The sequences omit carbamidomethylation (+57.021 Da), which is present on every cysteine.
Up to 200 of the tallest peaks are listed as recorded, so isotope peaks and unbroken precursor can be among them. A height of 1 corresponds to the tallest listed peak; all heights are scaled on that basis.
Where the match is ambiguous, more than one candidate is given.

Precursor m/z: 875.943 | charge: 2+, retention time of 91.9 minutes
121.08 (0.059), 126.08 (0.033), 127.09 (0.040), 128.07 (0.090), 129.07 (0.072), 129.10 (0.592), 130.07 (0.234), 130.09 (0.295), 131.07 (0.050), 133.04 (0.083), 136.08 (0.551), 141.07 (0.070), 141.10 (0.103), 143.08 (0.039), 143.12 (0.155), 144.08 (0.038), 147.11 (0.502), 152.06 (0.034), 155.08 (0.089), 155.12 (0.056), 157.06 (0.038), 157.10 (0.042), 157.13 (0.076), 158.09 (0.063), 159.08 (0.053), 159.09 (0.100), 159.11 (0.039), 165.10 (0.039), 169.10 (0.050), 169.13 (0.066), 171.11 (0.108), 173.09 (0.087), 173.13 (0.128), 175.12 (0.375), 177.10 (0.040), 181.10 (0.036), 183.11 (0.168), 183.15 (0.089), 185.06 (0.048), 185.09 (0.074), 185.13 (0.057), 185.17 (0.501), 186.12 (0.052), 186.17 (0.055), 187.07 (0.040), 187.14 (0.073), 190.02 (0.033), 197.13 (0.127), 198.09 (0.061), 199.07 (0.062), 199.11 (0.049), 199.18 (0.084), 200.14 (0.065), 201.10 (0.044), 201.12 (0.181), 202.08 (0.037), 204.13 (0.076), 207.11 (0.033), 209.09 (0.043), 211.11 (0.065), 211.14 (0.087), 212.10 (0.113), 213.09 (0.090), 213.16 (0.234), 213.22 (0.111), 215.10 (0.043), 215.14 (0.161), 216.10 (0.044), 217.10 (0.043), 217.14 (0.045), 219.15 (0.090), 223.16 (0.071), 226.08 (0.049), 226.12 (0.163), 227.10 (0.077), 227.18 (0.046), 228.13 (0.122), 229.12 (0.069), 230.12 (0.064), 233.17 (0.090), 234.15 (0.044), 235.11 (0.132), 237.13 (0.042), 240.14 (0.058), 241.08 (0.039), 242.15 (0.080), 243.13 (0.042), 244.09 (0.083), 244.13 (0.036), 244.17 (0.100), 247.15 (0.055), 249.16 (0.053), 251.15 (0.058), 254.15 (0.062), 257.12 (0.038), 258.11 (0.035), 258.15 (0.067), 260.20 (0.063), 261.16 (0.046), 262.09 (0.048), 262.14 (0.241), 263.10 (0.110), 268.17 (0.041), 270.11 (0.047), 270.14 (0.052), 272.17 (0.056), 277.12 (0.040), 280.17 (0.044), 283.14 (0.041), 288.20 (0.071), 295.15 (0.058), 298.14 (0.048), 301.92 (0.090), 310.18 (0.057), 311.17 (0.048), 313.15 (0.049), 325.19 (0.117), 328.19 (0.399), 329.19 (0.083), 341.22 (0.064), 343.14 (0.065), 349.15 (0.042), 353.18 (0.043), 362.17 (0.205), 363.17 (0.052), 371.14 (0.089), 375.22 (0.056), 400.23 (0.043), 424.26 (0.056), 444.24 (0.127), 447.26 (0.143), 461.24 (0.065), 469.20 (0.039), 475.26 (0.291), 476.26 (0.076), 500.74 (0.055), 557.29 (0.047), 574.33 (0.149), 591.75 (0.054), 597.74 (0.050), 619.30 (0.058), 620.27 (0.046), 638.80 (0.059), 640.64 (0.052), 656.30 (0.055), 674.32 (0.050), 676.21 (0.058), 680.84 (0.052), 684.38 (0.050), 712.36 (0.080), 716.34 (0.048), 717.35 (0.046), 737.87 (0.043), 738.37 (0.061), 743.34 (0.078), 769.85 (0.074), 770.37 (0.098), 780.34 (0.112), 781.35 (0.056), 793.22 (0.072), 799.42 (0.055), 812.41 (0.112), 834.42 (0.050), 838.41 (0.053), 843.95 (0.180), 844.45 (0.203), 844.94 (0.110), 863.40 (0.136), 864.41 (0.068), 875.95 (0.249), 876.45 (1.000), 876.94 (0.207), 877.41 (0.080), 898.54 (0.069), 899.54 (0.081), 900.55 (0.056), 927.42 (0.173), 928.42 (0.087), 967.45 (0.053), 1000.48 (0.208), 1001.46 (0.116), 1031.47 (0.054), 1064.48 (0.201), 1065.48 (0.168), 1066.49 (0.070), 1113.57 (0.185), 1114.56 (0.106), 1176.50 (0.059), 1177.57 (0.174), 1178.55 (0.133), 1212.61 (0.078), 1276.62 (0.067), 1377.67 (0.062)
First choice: LVDFVIHFM(ox)EEIDK
How sure: 0.99
PTMs: oxidation on M9; Theoretical neutral mass: 1749.8648 Da; Bond coverage: 10 of 13; Protein: Actin-related protein 2/3 complex subunit 4 (ARPC4, P59998); Protein positions: 131-144; Taxon: Homo sapiens
Interpreted peaks:
129.10 y1-H2O
130.09 y1-NH3
147.11 y1
185.17 a2
186.17 a2 isotope
213.16 b2
244.13 y2-H2O
262.14 y2
310.18 b3-H2O
328.19 b3
362.17 int. VDF
363.17 int. VDF isotope
375.22 y3
447.26 a4
461.24 int. VDFV
475.26 b4
476.26 b4 isotope
574.33 b5
638.80 y10 2+
712.36 y11 2+
737.87 y12-CH4SO 2+
738.37 y12-CH4SO 2+ isotope
769.85 y12 2+
780.34 y6
781.35 y6 isotope
927.42 y7
928.42 y7 isotope
1000.48 y8-CH4SO
1064.48 y8
1065.48 y8 isotope
1177.57 y9
1276.62 y10

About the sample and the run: Biological source: Homo sapiens. Sample conditions: time: 1 h; method: label-free. The peptides come from proteins digested with trypsin. The fragmentation method was HCD.